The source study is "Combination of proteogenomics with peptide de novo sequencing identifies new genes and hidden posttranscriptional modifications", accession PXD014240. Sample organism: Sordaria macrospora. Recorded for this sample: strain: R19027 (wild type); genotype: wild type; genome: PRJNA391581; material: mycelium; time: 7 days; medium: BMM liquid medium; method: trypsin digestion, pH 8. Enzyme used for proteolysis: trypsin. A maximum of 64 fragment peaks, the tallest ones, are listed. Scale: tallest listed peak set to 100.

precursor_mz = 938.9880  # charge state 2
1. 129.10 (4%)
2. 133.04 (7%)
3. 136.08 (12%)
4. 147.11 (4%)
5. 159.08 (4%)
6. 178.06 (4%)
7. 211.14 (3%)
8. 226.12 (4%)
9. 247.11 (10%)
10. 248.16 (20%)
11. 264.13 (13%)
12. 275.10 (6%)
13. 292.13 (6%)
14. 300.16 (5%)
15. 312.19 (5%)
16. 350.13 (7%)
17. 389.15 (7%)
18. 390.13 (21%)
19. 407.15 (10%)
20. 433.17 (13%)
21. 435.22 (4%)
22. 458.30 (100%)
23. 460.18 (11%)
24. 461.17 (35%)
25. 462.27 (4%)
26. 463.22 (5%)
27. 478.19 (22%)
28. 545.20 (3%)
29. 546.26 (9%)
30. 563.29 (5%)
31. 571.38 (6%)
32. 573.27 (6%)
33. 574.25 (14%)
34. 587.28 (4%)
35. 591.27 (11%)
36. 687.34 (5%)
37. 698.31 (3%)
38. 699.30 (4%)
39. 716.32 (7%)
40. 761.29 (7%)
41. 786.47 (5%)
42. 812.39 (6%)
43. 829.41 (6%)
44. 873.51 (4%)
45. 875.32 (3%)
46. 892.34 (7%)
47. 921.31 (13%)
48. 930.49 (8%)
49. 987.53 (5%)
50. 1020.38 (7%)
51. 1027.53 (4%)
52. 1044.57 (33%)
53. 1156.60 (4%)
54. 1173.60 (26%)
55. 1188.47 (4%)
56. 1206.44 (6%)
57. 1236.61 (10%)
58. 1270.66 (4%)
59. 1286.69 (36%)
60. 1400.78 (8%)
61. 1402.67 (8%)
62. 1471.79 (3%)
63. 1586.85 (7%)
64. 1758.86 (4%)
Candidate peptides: {"QYDAILEGNSTNIPITK": "99%"}
Mods: none | Theoretical neutral mass: 1875.9578 Da | Precursor mass error: +1.9 ppm | Bond coverage: 13 of 16 | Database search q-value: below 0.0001 | Protein match: ER membrane protein complex subunit 2 (SMACR_08351, A0A8S8ZQM2) | Protein positions: 102-118 | Precursor neutral mass: 1875.961 Da | Order not shown by the fragments: Q1-Y2, T11-N12, P14-I15
Matched peaks: y1 (147.11), y2 (248.16), y4 (458.30), y5 (571.38), y7 (786.47), y8 (873.51), y9 (987.53), y10 (1044.57), y11 (1173.60), y12 (1286.69), b2 (292.13), b3 (407.15), b4 (478.19), b5 (591.27), y1-H2O (129.10), y10-NH3 (1027.53), y11-NH3 (1156.60), b2-NH3 (275.10), b3-H2O (389.15), b3-NH3 (390.13), b4-H2O (460.18), b4-NH3 (461.17), b5-H2O (573.27), b5-NH3 (574.25), b6-NH3 (687.34), a2 (264.13), internal IP (211.14), internal DAI (300.16), internal PIT (312.19), internal YDA (350.13), internal YDAI (463.22), Imm-Y (136.08)